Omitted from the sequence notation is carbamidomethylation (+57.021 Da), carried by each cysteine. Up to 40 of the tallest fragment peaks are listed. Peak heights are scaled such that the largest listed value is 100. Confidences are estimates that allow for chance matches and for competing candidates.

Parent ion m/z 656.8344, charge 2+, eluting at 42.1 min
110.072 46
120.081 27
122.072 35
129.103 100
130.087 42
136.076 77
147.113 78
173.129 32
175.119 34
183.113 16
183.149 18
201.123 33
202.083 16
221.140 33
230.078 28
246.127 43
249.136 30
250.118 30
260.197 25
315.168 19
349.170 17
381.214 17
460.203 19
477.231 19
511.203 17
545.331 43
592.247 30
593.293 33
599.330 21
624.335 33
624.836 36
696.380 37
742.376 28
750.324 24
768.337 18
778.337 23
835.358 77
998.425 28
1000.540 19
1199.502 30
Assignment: no peptide assigned

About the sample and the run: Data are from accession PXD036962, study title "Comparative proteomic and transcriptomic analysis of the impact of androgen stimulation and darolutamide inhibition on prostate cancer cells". Sample species: Homo sapiens. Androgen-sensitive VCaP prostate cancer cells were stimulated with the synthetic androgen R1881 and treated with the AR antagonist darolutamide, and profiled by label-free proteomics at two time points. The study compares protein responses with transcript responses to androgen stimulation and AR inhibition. Peptides were generated by digestion with trypsin. Spectra were acquired by HCD fragmentation; the instrument was Q Exactive Plus.